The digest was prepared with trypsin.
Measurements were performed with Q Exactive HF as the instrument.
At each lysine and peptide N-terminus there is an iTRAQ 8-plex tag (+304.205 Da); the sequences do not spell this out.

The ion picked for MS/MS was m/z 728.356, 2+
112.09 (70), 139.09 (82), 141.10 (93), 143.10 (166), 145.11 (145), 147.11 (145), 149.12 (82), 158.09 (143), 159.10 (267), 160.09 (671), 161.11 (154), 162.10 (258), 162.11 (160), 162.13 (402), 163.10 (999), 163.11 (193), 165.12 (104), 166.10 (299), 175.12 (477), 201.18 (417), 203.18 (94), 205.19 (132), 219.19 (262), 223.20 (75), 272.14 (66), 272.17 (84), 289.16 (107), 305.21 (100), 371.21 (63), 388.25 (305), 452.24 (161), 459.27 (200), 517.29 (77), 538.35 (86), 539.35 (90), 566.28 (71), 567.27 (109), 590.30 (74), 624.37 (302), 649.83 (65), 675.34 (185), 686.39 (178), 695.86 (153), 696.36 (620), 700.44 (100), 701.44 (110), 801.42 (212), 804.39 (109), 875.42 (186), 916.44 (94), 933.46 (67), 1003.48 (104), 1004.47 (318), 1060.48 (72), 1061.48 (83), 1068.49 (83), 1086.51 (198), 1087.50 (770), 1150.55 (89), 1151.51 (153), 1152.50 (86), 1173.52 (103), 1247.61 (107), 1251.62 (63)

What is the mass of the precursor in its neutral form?
That works out to 1454.697 Da: (m/z − 1.00728) × 2.

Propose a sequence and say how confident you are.
M(+15.99)EAESEAVGGR, probability 99%

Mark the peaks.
{"696.36": "parent-CH4SO 2+", "175.12": "y1", "1004.47": "y10", "459.27": "y5", "875.42": "y9", "675.34": "y7", "452.24": "b1", "158.09": "y1-NH3", "804.39": "y8", "289.16": "y3", "305.21": "cleaved tag", "1068.49": "b7", "517.29": "b2-CH4SO", "112.09": "immonium R-NH3", "272.14": "y3-NH3", "371.21": "y4-NH3"}

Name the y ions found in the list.
y1, y3, y5, y7, y8, y9 and y10.

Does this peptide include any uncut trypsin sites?
No site was missed.

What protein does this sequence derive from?
Heteroous nuclear ribonucleoprotein U like 1 (A0A3Q1F379), residues 83 to 93.

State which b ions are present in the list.
b1 and b7.